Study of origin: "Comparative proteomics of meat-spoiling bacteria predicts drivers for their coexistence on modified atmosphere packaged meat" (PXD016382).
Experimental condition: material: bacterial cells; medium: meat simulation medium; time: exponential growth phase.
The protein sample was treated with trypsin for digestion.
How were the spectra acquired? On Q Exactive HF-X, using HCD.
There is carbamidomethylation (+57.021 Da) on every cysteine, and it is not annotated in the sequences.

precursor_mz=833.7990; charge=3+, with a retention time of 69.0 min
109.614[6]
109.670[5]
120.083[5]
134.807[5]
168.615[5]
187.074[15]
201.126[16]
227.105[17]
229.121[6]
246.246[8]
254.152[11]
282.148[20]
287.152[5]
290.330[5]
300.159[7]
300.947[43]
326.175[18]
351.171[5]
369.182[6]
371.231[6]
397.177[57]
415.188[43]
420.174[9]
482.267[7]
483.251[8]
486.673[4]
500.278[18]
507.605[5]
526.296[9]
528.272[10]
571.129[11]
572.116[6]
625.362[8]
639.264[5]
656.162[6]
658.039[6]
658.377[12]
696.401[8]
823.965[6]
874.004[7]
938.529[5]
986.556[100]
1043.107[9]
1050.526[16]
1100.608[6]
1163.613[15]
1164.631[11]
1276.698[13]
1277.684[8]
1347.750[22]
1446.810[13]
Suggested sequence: EGIDIPEVSLVAILDADKEGFLR (90%)
PTMs: none
Chemical formula: C112H183N27O37
Calculated monoisotopic mass: 2498.3268 Da
Species: Brochothrix thermosphacta
Observed mass: 2498.375 Da
Order not fixed by the main ion series: E1-G2, P6-V8, S9-L10, D15-R23
Ion assignments: 120.083 imm F, 187.074 b2, 201.126 int. SL, 227.105 int. PE, 229.121 int. ID, 282.148 b3-18, 300.159 b3, 326.175 int. DIP, 371.231 int. SLVA, 397.177 b4-18, 415.188 b4, 500.278 a5, 526.296 int. PEVSL, 528.272 b5, 625.362 int. PEVSLV, 823.965 y15^2+, 986.556 y18^2+, 1043.107 y19^2+, 1050.526 y9, 1100.608 y20^2+, 1163.613 y10, 1276.698 y11, 1347.750 y12, 1446.810 y13